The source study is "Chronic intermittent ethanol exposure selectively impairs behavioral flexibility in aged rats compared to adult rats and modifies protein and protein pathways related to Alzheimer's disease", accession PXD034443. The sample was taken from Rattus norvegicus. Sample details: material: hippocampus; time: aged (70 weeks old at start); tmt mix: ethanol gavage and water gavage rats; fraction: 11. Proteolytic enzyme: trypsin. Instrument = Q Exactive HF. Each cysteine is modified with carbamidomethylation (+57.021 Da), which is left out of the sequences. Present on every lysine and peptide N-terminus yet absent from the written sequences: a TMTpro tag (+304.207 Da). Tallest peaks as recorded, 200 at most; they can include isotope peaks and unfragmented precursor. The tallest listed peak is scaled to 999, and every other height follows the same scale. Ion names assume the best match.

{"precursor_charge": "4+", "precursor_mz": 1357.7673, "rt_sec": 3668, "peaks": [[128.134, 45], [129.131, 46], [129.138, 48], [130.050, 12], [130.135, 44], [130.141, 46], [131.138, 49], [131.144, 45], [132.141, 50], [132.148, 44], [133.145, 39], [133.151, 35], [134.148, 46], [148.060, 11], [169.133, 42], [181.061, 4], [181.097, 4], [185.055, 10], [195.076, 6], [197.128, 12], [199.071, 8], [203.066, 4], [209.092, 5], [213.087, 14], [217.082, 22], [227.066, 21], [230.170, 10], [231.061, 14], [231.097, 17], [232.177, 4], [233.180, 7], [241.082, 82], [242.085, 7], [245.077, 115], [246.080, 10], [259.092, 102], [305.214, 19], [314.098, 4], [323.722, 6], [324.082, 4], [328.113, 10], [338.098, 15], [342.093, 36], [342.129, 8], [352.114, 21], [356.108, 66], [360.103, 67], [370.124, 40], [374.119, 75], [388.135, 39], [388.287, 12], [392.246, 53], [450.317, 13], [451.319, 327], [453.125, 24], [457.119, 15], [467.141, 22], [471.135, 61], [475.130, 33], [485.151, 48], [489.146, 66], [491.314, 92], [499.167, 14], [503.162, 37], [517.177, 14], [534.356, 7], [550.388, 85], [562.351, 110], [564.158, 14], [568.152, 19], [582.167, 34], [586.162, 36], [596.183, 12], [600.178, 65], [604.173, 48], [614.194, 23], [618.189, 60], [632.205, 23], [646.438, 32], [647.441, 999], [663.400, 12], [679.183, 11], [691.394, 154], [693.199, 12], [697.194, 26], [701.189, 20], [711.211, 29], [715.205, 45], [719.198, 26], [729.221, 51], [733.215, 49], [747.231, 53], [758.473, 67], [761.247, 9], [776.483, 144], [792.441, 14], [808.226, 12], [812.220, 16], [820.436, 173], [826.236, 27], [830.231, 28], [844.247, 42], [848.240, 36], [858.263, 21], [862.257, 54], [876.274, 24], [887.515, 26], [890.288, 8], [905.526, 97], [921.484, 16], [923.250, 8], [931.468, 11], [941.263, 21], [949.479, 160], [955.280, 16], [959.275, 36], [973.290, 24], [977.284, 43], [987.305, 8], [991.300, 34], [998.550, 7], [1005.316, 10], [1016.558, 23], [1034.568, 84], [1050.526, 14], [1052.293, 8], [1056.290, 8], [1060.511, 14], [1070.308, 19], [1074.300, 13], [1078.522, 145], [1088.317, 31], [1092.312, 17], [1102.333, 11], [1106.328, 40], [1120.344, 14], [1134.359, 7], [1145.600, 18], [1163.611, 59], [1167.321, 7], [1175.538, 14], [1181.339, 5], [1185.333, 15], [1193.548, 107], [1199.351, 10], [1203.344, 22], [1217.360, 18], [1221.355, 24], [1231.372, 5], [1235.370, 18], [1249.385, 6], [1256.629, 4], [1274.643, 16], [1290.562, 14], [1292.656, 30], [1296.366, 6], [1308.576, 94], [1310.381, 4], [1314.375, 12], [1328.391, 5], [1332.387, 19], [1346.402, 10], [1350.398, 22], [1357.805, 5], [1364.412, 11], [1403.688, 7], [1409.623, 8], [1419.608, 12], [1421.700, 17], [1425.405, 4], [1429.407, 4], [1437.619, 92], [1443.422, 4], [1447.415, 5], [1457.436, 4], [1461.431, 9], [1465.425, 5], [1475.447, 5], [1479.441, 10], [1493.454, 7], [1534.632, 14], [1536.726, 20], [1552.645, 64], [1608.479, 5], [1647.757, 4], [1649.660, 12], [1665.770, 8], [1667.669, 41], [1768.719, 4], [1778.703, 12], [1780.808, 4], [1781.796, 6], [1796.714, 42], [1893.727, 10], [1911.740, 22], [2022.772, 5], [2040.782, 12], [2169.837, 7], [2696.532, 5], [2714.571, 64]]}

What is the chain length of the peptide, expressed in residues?
40 residues in total.

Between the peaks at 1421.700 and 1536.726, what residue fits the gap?
gap=115.026; residue=aspartate (D); residue mass=115.027

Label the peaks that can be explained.
647.44 [y3] | 451.32 [y1] | 820.44 [b5] | 949.48 [b6] | 691.39 [b4] | 1078.52 [b7] | 776.48 [y4] | 245.08 [int(ED)] | 562.35 [b3] | 1193.55 [b8] | 259.09 [int(EE)] | 905.53 [y5] | 1308.58 [b9] | 491.31 [b2] | 1437.62 [b10] | 550.39 [y2] | 1034.57 [y6] | 241.08 [int(EE-H2O)] | 374.12 [int(EED)] | 758.47 [y4-H2O] | 360.10 [int(EDD)] | 356.11 [int(EED-H2O)] | 489.15 [int(EEDD)] | 1552.65 [b11] | 1163.61 [y7] | 392.25 [b1] | 132.14 [reporter ion] | 131.14 [reporter ion] | 129.14 [reporter ion] | 129.13 [reporter ion] | 130.14 [reporter ion] | 134.15 [reporter ion] | 128.13 [reporter ion] | 131.14 [reporter ion] | 132.15 [reporter ion] | 130.14 [reporter ion] | 169.13 [int(PV-CO)] | 1796.71 [b13] | 1667.67 [b12] | 370.12 [int(EEE-H2O)] | 388.14 [int(EEE)] | 133.15 [reporter ion] | 503.16 [int(EEED)] | 342.09 [int(EDD-H2O)] | 133.15 [reporter ion] | 475.13 [int(DDED)] | 1292.66 [y8] | 887.52 [y5-H2O] | 1016.56 [y6-H2O] | 1911.74 [b14] | 217.08 [int(ED-CO)] | 227.07 [int(ED-H2O)] | 1536.73 [y10] | 305.21 [cleaved tag] | 1145.60 [y7-H2O] | 1421.70 [y9] | 231.10 [int(EE-CO)] | 921.48 [a6] | 1274.64 [y8-H2O] | 231.06 [int(DD)] | 1175.54 [b8-H2O] | 1534.63 [b11-H2O] | 792.44 [a5] | 1060.51 [b7-H2O] | 1290.56 [b9-H2O] | 517.18 [int(EEEE)] | 1050.53 [a7] | 2040.78 [b15] | 1649.66 [b12-H2O] | 197.13 [int(PV)] | 1419.61 [b10-H2O] | 663.40 [a4] | 1778.70 [b13-H2O] | 931.47 [b6-H2O] | 1893.73 [b14-H2O] | 246.08 [int(ED) M+1] | 1409.62 [a10] | 1665.77 [y11] | 1403.69 [y9-H2O] | 534.36 [a3] | 242.09 [int(EE-H2O) M+1] | 2169.84 [b16] | 2022.77 [b15-H2O] | 203.07 [int(DD-CO)] | 1647.76 [y11-H2O] | 1768.72 [a13]

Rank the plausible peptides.
SVAEEEEDDEDDEDEEEDEDEEDEEDDEDEDEEEEEEPVK (near certain)

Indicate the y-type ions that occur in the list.
y1, y2, y3, y4, y5, y6, y7, y8, y9, y10 and y11.

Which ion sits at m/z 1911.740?
The signal at m/z 1911.740 is annotated b14: the first 14 residues (SVAEEEEDDEDDED), charge 1+.

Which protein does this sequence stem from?
Nucleolin (Ncl, P13383), residues 239 to 278.

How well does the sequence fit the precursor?
The mass error is +0.2 ppm, as the calculated m/z is 1357.7670.